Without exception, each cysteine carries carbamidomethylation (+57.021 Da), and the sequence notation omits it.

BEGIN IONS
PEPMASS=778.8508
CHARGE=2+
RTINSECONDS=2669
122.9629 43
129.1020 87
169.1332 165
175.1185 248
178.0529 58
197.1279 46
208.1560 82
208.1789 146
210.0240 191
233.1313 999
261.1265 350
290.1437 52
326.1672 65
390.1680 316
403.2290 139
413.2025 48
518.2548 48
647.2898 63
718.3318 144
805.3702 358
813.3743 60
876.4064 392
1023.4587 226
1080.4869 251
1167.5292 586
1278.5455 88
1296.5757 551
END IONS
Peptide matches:
#1 M(ox)IESGFASAEDIDR, 99%
Precursor error: +3.0 ppm
Explained intensity: 86%
Backbone bonds with an ion: 12 of 13
Protein match: 3-hydroxybutyryl-CoA dehydrogenase (RAM_46290, A0A9R0P7E9)
Precursor neutral mass: 1555.687 Da
What each peak is:
* 233.1313 = a2+
* 1167.5292 = y11+
* 1296.5757 = y12+
* 876.4064 = y8+
* 805.3702 = y7+
* 261.1265 = b2+
* 390.1680 = b3+
* 1080.4869 = y10+
* 175.1185 = y1+
* 1023.4587 = y9+
* 718.3318 = y6+
* 403.2290 = y3+
* 1278.5455 = y12-H2O+
* 326.1672 = b3-CH4SO+
* 647.2898 = y5+
* 290.1437 = y2+
* 413.2025 = b4-CH4SO+
* 518.2548 = y4+
* 197.1279 = b2-CH4SO+

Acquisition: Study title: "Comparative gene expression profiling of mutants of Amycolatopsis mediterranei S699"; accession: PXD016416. Species of origin: Amycolatopsis mediterranei S699. Cells lysed in SDS/DTT buffer with heat-freeze cycles and bead beating, acetone/TCA precipitation, trypsin digestion (in-solution or in-gel), nanoLC C18 reversed-phase with data-dependent MS/MS on an Orbitrap. The sample: material: cells. Peptides were produced with trypsin as the protease. Data were collected on Q Exactive.